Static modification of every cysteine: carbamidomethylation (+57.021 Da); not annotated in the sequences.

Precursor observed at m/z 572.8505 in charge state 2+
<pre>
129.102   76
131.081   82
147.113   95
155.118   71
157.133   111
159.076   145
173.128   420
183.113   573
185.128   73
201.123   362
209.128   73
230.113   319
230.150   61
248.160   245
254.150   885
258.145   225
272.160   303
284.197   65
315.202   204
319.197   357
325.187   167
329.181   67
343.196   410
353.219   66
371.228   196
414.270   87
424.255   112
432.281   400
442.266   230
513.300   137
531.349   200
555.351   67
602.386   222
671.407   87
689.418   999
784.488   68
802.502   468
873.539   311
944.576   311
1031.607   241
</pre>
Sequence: LSAAISAVLATK 99%
Modified residues: none
Molecular formula: C51H93N13O16
Calculated mass: 1143.6863 Da
Error: +0.1 ppm
Explained intensity: 91%
Bond coverage: 11 of 11
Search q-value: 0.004
Protein's organism: Helicobacter cinaedi
Ion assignments: y1-18 129.102; int SA-28 131.081; y1 147.113; int AI-28 157.133; int SA 159.076; a2 173.128; b2-18 183.113; int AI 185.128; b2 201.123; int SAA 230.113; y2-18 230.150; y2 248.160; b3-18 254.150; int SAV 258.145; b3 272.160; int AVL 284.197; a4 315.202; y3 319.197; b4-18 325.187; b4 343.196; int ISAV 371.228; y4-18 414.270; y4 432.281; y5 531.349; y6 602.386; y7-18 671.407; y7 689.418; y8-18 784.488; y8 802.502; y9 873.539; y10 944.576; y11 1031.607

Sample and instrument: The sample derives from Helicobacter cinaedi CCUG 18818 = ATCC BAA-847. Proteolytic enzyme: trypsin. Instrument = Q Exactive HF.